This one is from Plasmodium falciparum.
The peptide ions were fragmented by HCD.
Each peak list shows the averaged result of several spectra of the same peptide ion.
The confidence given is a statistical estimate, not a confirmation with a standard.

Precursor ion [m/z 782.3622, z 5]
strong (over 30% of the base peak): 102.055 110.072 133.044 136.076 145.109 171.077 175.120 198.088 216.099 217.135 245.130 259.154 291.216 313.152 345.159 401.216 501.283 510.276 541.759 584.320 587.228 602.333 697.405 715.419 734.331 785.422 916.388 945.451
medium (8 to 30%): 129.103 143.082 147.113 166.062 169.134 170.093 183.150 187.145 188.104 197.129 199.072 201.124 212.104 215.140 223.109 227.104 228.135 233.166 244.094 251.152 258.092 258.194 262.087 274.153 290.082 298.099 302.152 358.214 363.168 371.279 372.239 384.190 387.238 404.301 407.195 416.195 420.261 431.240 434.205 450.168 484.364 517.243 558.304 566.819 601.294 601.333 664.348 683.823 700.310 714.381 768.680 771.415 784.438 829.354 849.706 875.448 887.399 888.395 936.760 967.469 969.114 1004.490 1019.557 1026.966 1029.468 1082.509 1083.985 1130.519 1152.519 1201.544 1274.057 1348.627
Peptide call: [iTRAQ4plex]-NIETIC[Carbamidomethyl]EPFINEHNGTC[Carbamidomethyl]RPDFHHC[Carbamidomethyl]AIAEPER
ID confidence: confident, 99%
Elemental formula: C163[13C]3H251N50[15N]O53S3 | Monoisotopic mass: 3906.7746 Da | Explained intensity: 45%
Matched peaks: H immonium 110.072, b(4)-H2O 584.320, b(4) 602.333, y(3) 401.216, b(3) 501.283, int. C[Carbamidomethyl]AI 345.159, y(8) 945.451, y(1) 175.120, y(7) 785.422, C(cam) immonium 133.044, b(5)-H2O 697.405, y(9)++ 541.759, b(1) 259.154, whole tag 145.109, b(5) 715.419, E immonium 102.055, b(7) 1004.490, b(2) 372.239, y(18)++ 1083.985, y(9) 1082.509, y(6) 714.381, y(5) 601.294, y(3)-NH3 384.190, y(19)++ 1152.519, y(17)++ 1026.966, y(19)+++ 768.680, y(11)-H2O 1348.627, y(21)+++ 849.706, b(6) 875.448, y(11)++ 683.823, y(22)+++ 887.399, int. C[Carbamidomethyl]AIA 416.195, y(10)+++ 407.195, y(21)++ 1274.057, int. PFI 358.214